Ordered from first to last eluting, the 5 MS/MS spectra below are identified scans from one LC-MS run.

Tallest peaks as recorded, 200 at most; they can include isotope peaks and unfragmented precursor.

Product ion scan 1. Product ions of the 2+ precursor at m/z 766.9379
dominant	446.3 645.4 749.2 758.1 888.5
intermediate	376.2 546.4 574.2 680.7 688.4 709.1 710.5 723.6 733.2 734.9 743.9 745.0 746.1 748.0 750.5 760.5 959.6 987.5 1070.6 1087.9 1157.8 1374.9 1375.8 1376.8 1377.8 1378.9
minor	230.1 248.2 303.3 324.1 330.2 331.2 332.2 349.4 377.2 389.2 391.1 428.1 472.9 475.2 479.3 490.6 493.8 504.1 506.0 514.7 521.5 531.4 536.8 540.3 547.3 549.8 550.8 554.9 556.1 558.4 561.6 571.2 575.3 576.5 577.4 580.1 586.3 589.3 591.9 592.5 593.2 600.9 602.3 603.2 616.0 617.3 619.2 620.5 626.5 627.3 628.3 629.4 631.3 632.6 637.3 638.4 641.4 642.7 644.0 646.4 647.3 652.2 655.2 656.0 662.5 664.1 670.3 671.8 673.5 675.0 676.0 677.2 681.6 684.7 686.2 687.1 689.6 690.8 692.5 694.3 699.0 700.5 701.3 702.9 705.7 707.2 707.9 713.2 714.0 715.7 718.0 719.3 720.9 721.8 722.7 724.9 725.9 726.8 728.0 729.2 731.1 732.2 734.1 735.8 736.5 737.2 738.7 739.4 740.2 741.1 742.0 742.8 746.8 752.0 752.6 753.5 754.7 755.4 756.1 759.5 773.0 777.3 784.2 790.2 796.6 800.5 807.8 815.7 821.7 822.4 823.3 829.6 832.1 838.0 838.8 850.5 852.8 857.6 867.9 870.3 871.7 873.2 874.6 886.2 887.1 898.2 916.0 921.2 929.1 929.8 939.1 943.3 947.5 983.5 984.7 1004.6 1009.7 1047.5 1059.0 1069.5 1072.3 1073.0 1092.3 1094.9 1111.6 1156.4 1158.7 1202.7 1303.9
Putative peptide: [TMT6plex]-TDQAQDVK[Acetyl]K[TMT6plex] - 99%
PTMs: a TMT 6/10/11-plex tag on the N-terminus, acetylation on K8 and a TMT 6/10/11-plex tag on K9; Theoretical neutral mass: 1531.8612 Da; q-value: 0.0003; Protein's organism: Homo sapiens
Matched peaks: 331.2 b1; 376.2 y1; 377.2 y1 iso1; 446.3 b2; 546.4 y2 or a3; 556.1 b3-H2O; 574.2 b3; 575.3 b3 iso1; 645.4 y3 or b4; 755.4 b5-H2O; 758.1 p-H2O^2; 760.5 y4; 888.5 y5; 959.6 y6; 987.5 b7; 1070.6 y7-NH3; 1087.9 y7; 1157.8 b8; 1158.7 b8 iso1; 1202.7 y8

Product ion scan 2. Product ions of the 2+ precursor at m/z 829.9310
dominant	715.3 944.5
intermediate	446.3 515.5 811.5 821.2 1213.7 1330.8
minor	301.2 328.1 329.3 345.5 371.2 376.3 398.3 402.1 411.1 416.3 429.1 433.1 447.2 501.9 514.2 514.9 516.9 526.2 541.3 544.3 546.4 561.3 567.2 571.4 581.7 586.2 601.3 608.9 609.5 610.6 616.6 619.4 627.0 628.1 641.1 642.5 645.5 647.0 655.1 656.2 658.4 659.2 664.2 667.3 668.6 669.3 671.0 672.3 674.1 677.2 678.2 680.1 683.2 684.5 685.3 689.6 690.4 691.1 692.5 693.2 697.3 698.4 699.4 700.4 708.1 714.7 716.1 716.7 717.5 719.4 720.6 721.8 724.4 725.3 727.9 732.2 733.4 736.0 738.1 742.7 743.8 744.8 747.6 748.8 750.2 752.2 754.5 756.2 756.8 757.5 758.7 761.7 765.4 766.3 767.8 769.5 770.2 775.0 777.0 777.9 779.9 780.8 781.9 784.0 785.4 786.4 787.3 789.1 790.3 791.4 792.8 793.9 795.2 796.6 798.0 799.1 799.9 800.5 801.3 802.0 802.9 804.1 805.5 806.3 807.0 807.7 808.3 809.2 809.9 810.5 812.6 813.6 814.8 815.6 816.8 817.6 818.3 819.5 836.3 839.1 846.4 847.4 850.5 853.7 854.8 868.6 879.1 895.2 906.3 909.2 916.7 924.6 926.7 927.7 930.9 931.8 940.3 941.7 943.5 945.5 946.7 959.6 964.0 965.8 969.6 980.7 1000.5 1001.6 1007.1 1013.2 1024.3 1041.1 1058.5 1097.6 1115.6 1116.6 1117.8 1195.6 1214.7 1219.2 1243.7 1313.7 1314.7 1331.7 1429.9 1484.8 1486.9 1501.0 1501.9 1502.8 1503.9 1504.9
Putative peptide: [TMT6plex]-VSQGVEDGPDTK[Acetyl]R - 99%
PTMs: a TMT 6/10/11-plex tag on the N-terminus and acetylation on K12; Theoretical neutral mass: 1657.8474 Da; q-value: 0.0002; Protein's organism: Homo sapiens
Matched peaks: 329.3 b1; 416.3 b2; 446.3 y3; 447.2 y3 iso1; 544.3 b3; 601.3 b4; 658.4 y5; 659.2 y5 iso1; 698.4 y6-NH3; 699.4 y6-NH3 iso1; 700.4 b5; 715.3 y6; 811.5 b6-H2O; 812.6 b6-H2O iso1; 821.2 p-H2O^2; 944.5 b7; 945.5 b7 iso1; 959.6 y8; 1001.6 b8; 1115.6 y10; 1116.6 y10 iso1; 1213.7 b10; 1214.7 b10 iso1; 1330.8 y12; 1331.7 y12 iso1; 1484.8 b12

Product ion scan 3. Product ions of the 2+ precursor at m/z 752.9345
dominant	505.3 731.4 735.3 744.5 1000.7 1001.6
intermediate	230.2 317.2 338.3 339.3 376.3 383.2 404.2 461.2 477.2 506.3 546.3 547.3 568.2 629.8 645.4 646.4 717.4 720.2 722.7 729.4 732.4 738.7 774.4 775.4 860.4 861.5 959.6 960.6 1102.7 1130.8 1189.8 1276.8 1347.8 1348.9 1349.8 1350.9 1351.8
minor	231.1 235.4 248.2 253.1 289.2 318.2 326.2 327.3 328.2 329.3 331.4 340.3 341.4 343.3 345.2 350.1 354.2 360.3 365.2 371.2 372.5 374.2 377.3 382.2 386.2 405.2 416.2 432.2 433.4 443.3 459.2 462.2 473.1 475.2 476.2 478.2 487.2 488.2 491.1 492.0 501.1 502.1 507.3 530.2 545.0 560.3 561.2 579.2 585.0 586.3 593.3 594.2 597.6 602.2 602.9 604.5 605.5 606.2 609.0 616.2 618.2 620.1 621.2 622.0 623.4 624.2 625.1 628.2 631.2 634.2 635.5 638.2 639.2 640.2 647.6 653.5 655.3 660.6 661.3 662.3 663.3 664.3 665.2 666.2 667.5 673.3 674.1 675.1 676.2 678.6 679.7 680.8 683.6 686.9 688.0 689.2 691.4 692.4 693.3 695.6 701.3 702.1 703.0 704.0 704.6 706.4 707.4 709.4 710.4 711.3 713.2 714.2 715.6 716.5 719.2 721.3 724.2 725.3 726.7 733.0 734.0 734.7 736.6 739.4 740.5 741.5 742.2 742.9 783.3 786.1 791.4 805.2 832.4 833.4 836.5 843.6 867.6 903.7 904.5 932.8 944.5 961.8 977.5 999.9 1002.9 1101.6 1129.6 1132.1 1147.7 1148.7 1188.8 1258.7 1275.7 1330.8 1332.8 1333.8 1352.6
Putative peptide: [TMT6plex]-SSTPEEVK[Acetyl]K[TMT6plex] - 99%
PTMs: a TMT 6/10/11-plex tag on the N-terminus, acetylation on K8 and a TMT 6/10/11-plex tag on K9; Theoretical neutral mass: 1503.8550 Da; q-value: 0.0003; Protein's organism: Homo sapiens
Matched peaks: 289.2 a1; 317.2 b1; 376.3 y1; 377.3 y1 iso1; 386.2 b2-H2O; 404.2 b2; 405.2 b2 iso1; 477.2 a3; 505.3 b3; 506.3 b3 iso1; 546.3 y2; 645.4 y3; 646.4 y3 iso1; 731.4 b5; 732.4 b5 iso1; 774.4 y4; 860.4 b6; 959.6 b7; 1000.7 y6; 1129.6 b8

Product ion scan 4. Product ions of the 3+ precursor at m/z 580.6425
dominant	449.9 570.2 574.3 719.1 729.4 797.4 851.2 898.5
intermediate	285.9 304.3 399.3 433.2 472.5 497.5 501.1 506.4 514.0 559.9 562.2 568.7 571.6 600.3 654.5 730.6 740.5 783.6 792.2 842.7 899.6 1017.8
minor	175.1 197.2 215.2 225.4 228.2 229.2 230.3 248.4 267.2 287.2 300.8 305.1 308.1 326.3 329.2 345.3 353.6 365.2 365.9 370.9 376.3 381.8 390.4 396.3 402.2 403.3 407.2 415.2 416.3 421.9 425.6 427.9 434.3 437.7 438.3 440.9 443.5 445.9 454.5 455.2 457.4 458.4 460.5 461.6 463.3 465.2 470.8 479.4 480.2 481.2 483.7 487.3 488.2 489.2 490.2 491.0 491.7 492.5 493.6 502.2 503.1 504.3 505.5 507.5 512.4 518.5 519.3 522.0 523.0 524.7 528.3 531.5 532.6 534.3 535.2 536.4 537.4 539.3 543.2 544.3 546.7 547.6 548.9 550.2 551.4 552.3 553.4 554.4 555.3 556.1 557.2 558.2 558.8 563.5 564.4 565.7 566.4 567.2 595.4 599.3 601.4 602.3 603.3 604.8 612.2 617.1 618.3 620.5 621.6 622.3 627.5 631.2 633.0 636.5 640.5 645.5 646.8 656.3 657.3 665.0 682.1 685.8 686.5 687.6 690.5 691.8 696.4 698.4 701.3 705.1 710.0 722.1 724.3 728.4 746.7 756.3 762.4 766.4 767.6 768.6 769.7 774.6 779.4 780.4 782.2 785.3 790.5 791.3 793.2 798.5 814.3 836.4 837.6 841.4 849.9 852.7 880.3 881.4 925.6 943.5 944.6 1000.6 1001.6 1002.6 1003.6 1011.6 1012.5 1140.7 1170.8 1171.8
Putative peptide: [TMT6plex]-DGVVEITGK[Acetyl]HEER - 99%
PTMs: a TMT 6/10/11-plex tag on the N-terminus and acetylation on K9; Theoretical neutral mass: 1738.9053 Da; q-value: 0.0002; Protein's organism: Homo sapiens
Matched peaks: 175.1 y1; 285.9 y4^2; 304.3 y2; 345.3 b1; 399.3 y6^2; 433.2 y3; 434.3 y3 iso1; 449.9 y7^2; 472.5 b7^2; 497.5 y8-H2O^2; 501.1 b8^2 or b3; 506.4 y8^2; 570.2 y4; 600.3 b4; 601.4 b4 iso1; 620.5 y10^2; 654.5 b10^2; 719.1 b11^2; 729.4 b5; 730.6 b5 iso1; 740.5 y5; 783.6 b12^2; 797.4 y6; 798.5 y6 iso1; 842.7 b6; 898.5 y7; 899.6 y7 iso1; 943.5 b7; 944.6 b7 iso1; 1000.6 b8; 1001.6 b8 iso1; 1011.6 y8; 1012.5 y8 iso1; 1140.7 y9; 1170.8 b9; 1171.8 b9 iso1

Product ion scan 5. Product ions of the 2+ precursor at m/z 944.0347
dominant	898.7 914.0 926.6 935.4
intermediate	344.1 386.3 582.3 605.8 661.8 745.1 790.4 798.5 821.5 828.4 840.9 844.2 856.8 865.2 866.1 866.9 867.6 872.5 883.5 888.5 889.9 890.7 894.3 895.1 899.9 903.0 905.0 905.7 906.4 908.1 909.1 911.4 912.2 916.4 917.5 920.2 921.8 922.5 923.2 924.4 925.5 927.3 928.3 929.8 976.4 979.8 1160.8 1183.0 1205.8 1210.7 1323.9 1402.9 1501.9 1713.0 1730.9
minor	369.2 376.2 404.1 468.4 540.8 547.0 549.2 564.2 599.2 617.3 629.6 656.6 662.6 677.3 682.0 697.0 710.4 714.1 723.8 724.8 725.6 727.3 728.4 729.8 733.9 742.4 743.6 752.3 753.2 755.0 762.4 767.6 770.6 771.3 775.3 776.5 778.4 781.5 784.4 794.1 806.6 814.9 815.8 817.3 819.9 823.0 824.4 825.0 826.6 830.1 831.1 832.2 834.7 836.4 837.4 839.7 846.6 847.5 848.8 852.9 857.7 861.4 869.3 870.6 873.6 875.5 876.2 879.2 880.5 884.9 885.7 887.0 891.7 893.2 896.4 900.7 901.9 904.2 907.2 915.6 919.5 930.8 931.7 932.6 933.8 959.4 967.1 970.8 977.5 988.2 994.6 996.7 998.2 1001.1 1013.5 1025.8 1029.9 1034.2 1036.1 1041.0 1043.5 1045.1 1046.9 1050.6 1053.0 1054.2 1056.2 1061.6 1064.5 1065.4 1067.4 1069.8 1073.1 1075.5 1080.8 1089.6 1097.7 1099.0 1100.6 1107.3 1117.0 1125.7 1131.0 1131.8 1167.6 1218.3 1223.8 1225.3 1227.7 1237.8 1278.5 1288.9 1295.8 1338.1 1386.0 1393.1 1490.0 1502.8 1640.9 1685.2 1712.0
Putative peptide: [TMT6plex]-RVNQAIWLLC[Carbamidomethyl]TGAR - 99%
PTMs: a TMT 6/10/11-plex tag on the N-terminus and carbamidomethylation on C10; Theoretical neutral mass: 1886.0512 Da; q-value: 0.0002; Protein's organism: Homo sapiens
Matched peaks: 386.3 b1; 404.1 y4; 468.4 b2-NH3; 564.2 y5; 582.3 b3-NH3; 677.3 y6; 710.4 b4-NH3; 727.3 b4; 781.5 b5-NH3; 790.4 y7; 798.5 b5; 883.5 a6; 911.4 b6; 935.4 p-H2O^2; 976.4 y8; 977.5 y8 iso1; 1089.6 y9; 1097.7 b7; 1160.8 y10; 1210.7 b8; 1323.9 b9; 1402.9 y12; 1501.9 y13; 1502.8 y13 iso1; 1713.0 b13

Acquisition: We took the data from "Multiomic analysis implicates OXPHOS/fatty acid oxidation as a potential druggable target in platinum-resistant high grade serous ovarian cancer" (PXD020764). Material from Homo sapiens was analysed. Paired high grade serous ovarian cancer cell lines taken from three patients before and after acquiring platinum resistance were treated with carboplatin (8 and 24 hours) or vehicle, in biological triplicate, and profiled by multiomics to find pathways linked to resistance. These runs are the acetylome of the cell lines, multiplexed as six TMT-10plex groups, each with a pooled bridge channel. Sample conditions: material: cells; health: high grade serous ovarian cancer; extract: acetyl-lysine peptide enrichment (acetylome); multiplexed conditions: cell line pairs (platinum-sensitive and resistant), carboplatin 8 h, 24 h or vehicle, plus bridge channel. The protease used was trypsin. Measured on Orbitrap Fusion (CID). Fragment tolerance: 0.5 m/z.